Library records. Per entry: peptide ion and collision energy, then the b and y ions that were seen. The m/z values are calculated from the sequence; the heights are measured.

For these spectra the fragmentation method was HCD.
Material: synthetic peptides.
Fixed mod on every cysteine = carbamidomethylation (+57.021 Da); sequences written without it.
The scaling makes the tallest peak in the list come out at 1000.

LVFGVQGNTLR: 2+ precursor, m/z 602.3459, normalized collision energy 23
productMz 991.53 h 460 annotation y9
productMz 844.46 h 260 annotation y8
productMz 787.44 h 70 annotation y7
productMz 688.37 h 350 annotation y6
productMz 644.38 h 50 annotation b6
productMz 560.32 h 200 annotation y5
productMz 545.80 h 50 annotation y10^2
productMz 516.32 h 100 annotation b5
productMz 503.29 h 30 annotation y4
productMz 496.27 h 1000 annotation y9^2
productMz 417.25 h 80 annotation b4
productMz 394.22 h 30 annotation y7^2
productMz 389.25 h 30 annotation y3
productMz 360.23 h 60 annotation b3
productMz 288.20 h 10 annotation y2
productMz 213.16 h 260 annotation b2
productMz 175.12 h 20 annotation y1

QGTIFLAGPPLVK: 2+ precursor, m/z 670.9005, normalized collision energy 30
productMz 1212.74 h 60 annotation y12
productMz 1155.71 h 110 annotation y11
productMz 1054.67 h 250 annotation y10
productMz 941.58 h 950 annotation y9
productMz 794.51 h 760 annotation y8
productMz 788.43 h 10 annotation b8
productMz 731.41 h 10 annotation b7
productMz 681.43 h 1000 annotation y7
productMz 610.39 h 770 annotation y6
productMz 553.37 h 340 annotation y5
productMz 547.29 h 30 annotation b5
productMz 471.29 h 10 annotation y9^2
productMz 456.32 h 60 annotation y4
productMz 400.22 h 70 annotation b4
productMz 359.27 h 10 annotation y3
productMz 287.14 h 240 annotation b3
productMz 246.18 h 90 annotation y2
productMz 186.09 h 170 annotation b2
productMz 147.11 h 120 annotation y1

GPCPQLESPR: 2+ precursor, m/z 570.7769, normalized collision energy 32
productMz 986.47 h 160 annotation y8
productMz 826.44 h 1000 annotation y7
productMz 729.39 h 60 annotation y6
productMz 601.33 h 90 annotation y5
productMz 542.27 h 30 annotation y9^2
productMz 493.74 h 50 annotation y8^2
productMz 488.25 h 70 annotation y4
productMz 413.72 h 90 annotation y7^2
productMz 359.20 h 80 annotation y3
productMz 315.11 h 310 annotation b3
productMz 272.17 h 30 annotation y2
productMz 175.12 h 20 annotation y1
productMz 155.08 h 120 annotation b2

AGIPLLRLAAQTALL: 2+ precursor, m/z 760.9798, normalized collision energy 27
productMz 1389.86 h 40 annotation b14
productMz 1279.81 h 320 annotation y12
productMz 1276.77 h 747 annotation b13
productMz 1205.74 h 187 annotation b12
productMz 1182.76 h 27 annotation y11
productMz 1104.69 h 360 annotation b11
productMz 1069.67 h 53 annotation y10
productMz 976.63 h 333 annotation b10
productMz 956.59 h 80 annotation y9
productMz 905.59 h 533 annotation b9
productMz 834.56 h 160 annotation b8
productMz 721.47 h 133 annotation b7
productMz 695.43 h 67 annotation b14^2
productMz 640.41 h 133 annotation y12^2
productMz 638.89 h 373 annotation b13^2
productMz 603.37 h 813 annotation b12^2
productMz 565.37 h 67 annotation b6
productMz 552.85 h 307 annotation b11^2
productMz 545.33 h 93 annotation y5
productMz 488.82 h 67 annotation b10^2
productMz 453.30 h 40 annotation b9^2
productMz 452.29 h 93 annotation b5
productMz 417.27 h 120 annotation y4
productMz 339.20 h 80 annotation b4
productMz 316.22 h 80 annotation y3
productMz 245.19 h 1000 annotation y2
productMz 242.15 h 347 annotation b3
productMz 132.10 h 80 annotation y1
productMz 129.07 h 13 annotation b2

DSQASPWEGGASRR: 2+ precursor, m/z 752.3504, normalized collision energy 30
productMz 1329.58 h 20 annotation b13
productMz 1102.54 h 40 annotation y10
productMz 1015.51 h 70 annotation y9
productMz 694.84 h 1000 annotation y13^2
productMz 603.33 h 80 annotation y6
productMz 587.29 h 20 annotation y11^2
productMz 551.77 h 40 annotation y10^2
productMz 508.26 h 140 annotation y9^2
productMz 489.19 h 40 annotation b5
productMz 402.16 h 70 annotation b4
productMz 331.12 h 50 annotation b3
productMz 175.12 h 100 annotation y1

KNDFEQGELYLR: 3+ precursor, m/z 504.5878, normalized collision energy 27
productMz 1061.49 h 30 annotation b9
productMz 948.41 h 200 annotation b8
productMz 878.47 h 70 annotation y7
productMz 819.36 h 150 annotation b7
productMz 762.34 h 120 annotation b6
productMz 750.41 h 780 annotation y6
productMz 693.39 h 250 annotation y5
productMz 634.28 h 460 annotation b5
productMz 564.35 h 1000 annotation y4
productMz 505.24 h 300 annotation b4
productMz 474.71 h 20 annotation b8^2
productMz 451.27 h 940 annotation y3
productMz 439.74 h 30 annotation y7^2
productMz 410.19 h 80 annotation b7^2
productMz 381.67 h 40 annotation b6^2
productMz 358.17 h 100 annotation b3
productMz 317.65 h 80 annotation b5^2
productMz 288.20 h 300 annotation y2
productMz 282.68 h 110 annotation y4^2
productMz 243.15 h 40 annotation b2
productMz 226.14 h 40 annotation y3^2
productMz 175.12 h 150 annotation y1

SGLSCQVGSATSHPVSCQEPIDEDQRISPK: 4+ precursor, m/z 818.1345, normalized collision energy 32
productMz 1426.72 h 40 annotation y12
productMz 1383.16 h 70 annotation y25^2
productMz 1319.13 h 200 annotation y24^2
productMz 1297.67 h 470 annotation y11
productMz 1269.60 h 530 annotation y23^2
productMz 1200.62 h 100 annotation y10
productMz 1197.57 h 140 annotation y21^2
productMz 1162.05 h 80 annotation y20^2
productMz 1111.53 h 120 annotation y19^2
productMz 1087.54 h 260 annotation y9
productMz 1009.46 h 50 annotation b28^3
productMz 1004.80 h 150 annotation y27^3
productMz 999.48 h 1000 annotation y17^2
productMz 986.93 h 60 annotation b19^2
productMz 975.79 h 110 annotation y26^3
productMz 972.51 h 290 annotation y8
productMz 950.96 h 70 annotation y16^2
productMz 922.44 h 70 annotation y25^3
productMz 901.42 h 200 annotation y15^2
productMz 879.76 h 460 annotation y24^3
productMz 857.91 h 80 annotation y14^2
productMz 846.73 h 730 annotation y23^3
productMz 843.47 h 100 annotation y7
productMz 827.73 h 70 annotation y22^3
productMz 798.72 h 100 annotation y21^3
productMz 775.04 h 70 annotation y20^3
productMz 732.33 h 210 annotation b7
productMz 712.34 h 60 annotation y18^3
productMz 685.31 h 50 annotation b14^2
productMz 666.66 h 50 annotation y17^3
productMz 649.34 h 620 annotation y11^2
productMz 633.27 h 100 annotation b6
productMz 544.27 h 130 annotation y9^2
productMz 486.76 h 260 annotation y8^2
productMz 364.72 h 220 annotation y6^2
productMz 345.18 h 190 annotation b4
productMz 331.20 h 100 annotation y3
productMz 258.14 h 390 annotation b3
productMz 244.17 h 370 annotation y2
productMz 147.11 h 100 annotation y1
productMz 145.06 h 100 annotation b2

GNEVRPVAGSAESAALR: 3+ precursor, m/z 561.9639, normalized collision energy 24
productMz 1167.58 h 30 annotation b12
productMz 1038.53 h 150 annotation b11
productMz 967.50 h 180 annotation b10
productMz 932.48 h 80 annotation y10
productMz 880.46 h 200 annotation b9
productMz 861.44 h 120 annotation y9
productMz 823.44 h 200 annotation b8
productMz 804.42 h 80 annotation y8
productMz 756.91 h 410 annotation y15^2
productMz 752.40 h 110 annotation b7
productMz 717.39 h 300 annotation y7
productMz 698.84 h 20 annotation b15^2
productMz 692.39 h 450 annotation y14^2
productMz 663.33 h 20 annotation b14^2
productMz 646.35 h 870 annotation y6
productMz 642.85 h 220 annotation y13^2
productMz 627.81 h 70 annotation b13^2
productMz 584.29 h 190 annotation b12^2
productMz 564.80 h 70 annotation y12^2
productMz 556.28 h 300 annotation b5
productMz 519.77 h 290 annotation b11^2
productMz 517.31 h 1000 annotation y5
productMz 484.25 h 200 annotation b10^2
productMz 466.74 h 100 annotation y10^2
productMz 440.74 h 110 annotation b9^2
productMz 431.22 h 40 annotation y9^2
productMz 430.28 h 270 annotation y4
productMz 412.22 h 130 annotation b8^2
productMz 402.71 h 80 annotation y8^2
productMz 400.18 h 30 annotation b4
productMz 376.71 h 30 annotation b7^2
productMz 359.24 h 210 annotation y3
productMz 359.20 h 90 annotation y7^2
productMz 327.17 h 30 annotation b6^2
productMz 323.68 h 50 annotation y6^2
productMz 301.11 h 120 annotation b3
productMz 288.20 h 70 annotation y2
productMz 259.16 h 30 annotation y5^2
productMz 175.12 h 60 annotation y1
productMz 172.07 h 190 annotation b2

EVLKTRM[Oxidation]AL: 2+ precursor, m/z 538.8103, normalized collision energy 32
productMz 848.50 h 750 annotation y7
productMz 735.42 h 940 annotation y6
productMz 727.45 h 50 annotation b6
productMz 607.32 h 960 annotation y5
productMz 506.28 h 120 annotation y4
productMz 474.29 h 130 annotation y8^2
productMz 473.26 h 240 annotation b8^2
productMz 437.74 h 50 annotation b7^2
productMz 424.75 h 670 annotation y7^2
productMz 368.21 h 420 annotation y6^2
productMz 229.12 h 1000 annotation b2
productMz 132.10 h 70 annotation y1

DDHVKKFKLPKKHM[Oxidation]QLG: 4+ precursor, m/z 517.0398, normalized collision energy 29
productMz 723.38 h 67 annotation b6
productMz 671.89 h 400 annotation y11^2
productMz 664.04 h 400 annotation b16^3
productMz 626.35 h 1000 annotation b15^3
productMz 612.37 h 467 annotation y15^3
productMz 601.28 h 200 annotation y5
productMz 598.35 h 200 annotation y10^2
productMz 595.28 h 133 annotation b5
productMz 583.66 h 200 annotation b14^3
productMz 566.68 h 467 annotation y14^3
productMz 556.32 h 400 annotation b9^2
productMz 534.65 h 133 annotation b13^3
productMz 534.31 h 267 annotation y9^2
productMz 533.66 h 267 annotation y13^3
productMz 499.77 h 200 annotation b8^2
productMz 490.96 h 333 annotation y12^3
productMz 488.96 h 467 annotation b12^3
productMz 477.76 h 333 annotation y8^2
productMz 467.19 h 267 annotation b4
productMz 464.22 h 133 annotation y4
productMz 448.26 h 200 annotation y11^3
productMz 446.26 h 133 annotation b11^3
productMz 435.73 h 200 annotation b7^2
productMz 368.12 h 467 annotation b3
productMz 362.19 h 533 annotation b6^2
productMz 298.15 h 67 annotation b5^2
productMz 231.06 h 200 annotation b2
productMz 189.12 h 600 annotation y2

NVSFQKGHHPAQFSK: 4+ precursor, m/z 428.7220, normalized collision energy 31
productMz 814.42 h 130 annotation y7
productMz 749.88 h 110 annotation y13^2
productMz 706.37 h 50 annotation y12^2
productMz 677.36 h 1000 annotation y6
productMz 632.83 h 100 annotation y11^2
productMz 580.31 h 240 annotation y5
productMz 568.80 h 330 annotation y10^2
productMz 533.28 h 40 annotation y14^3
productMz 509.27 h 150 annotation y4
productMz 504.75 h 260 annotation y9^2
productMz 500.26 h 660 annotation y13^3
productMz 476.24 h 50 annotation y8^2
productMz 471.25 h 200 annotation y12^3
productMz 407.71 h 250 annotation y7^2
productMz 381.21 h 290 annotation y3
productMz 339.18 h 750 annotation y6^2
productMz 234.14 h 230 annotation y2
productMz 214.12 h 130 annotation b2
productMz 147.11 h 350 annotation y1

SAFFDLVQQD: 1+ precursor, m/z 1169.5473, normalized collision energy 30
productMz 780.39 h 357 annotation b7
productMz 681.32 h 1000 annotation b6
productMz 568.24 h 971 annotation b5
productMz 489.23 h 257 annotation y4
productMz 453.21 h 229 annotation b4
productMz 390.16 h 371 annotation y3
productMz 306.14 h 929 annotation b3
productMz 262.10 h 386 annotation y2

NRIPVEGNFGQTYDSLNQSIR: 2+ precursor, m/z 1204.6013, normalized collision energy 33
productMz 1905.91 h 30 annotation b17
productMz 1828.85 h 50 annotation y16
productMz 1699.80 h 210 annotation y15
productMz 1591.75 h 490 annotation b14
productMz 1528.74 h 60 annotation y13
productMz 1476.72 h 30 annotation b13
productMz 1381.67 h 90 annotation y12
productMz 1313.66 h 40 annotation b12
productMz 1212.61 h 40 annotation b11
productMz 1196.59 h 1000 annotation y10
productMz 1095.54 h 70 annotation y9
productMz 1012.99 h 60 annotation y18^2
productMz 932.48 h 50 annotation y8
productMz 880.46 h 50 annotation b8
productMz 817.45 h 960 annotation y7
productMz 730.42 h 30 annotation y6
productMz 709.40 h 280 annotation b6
productMz 617.34 h 70 annotation y5
productMz 580.36 h 80 annotation b5
productMz 503.29 h 40 annotation y4
productMz 384.24 h 120 annotation b3
productMz 375.24 h 40 annotation y3
productMz 271.15 h 220 annotation b2
productMz 175.12 h 240 annotation y1

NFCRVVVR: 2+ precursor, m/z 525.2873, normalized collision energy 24
productMz 875.46 h 810 annotation b7
productMz 776.39 h 160 annotation b6
productMz 677.32 h 40 annotation b5
productMz 578.25 h 60 annotation b4
productMz 472.32 h 100 annotation y4
productMz 468.27 h 80 annotation y7^2
productMz 438.23 h 60 annotation b7^2
productMz 422.15 h 40 annotation b3
productMz 394.73 h 40 annotation y6^2
productMz 388.70 h 30 annotation b6^2
productMz 373.26 h 80 annotation y3
productMz 274.19 h 50 annotation y2
productMz 262.12 h 120 annotation b2
productMz 175.12 h 1000 annotation y1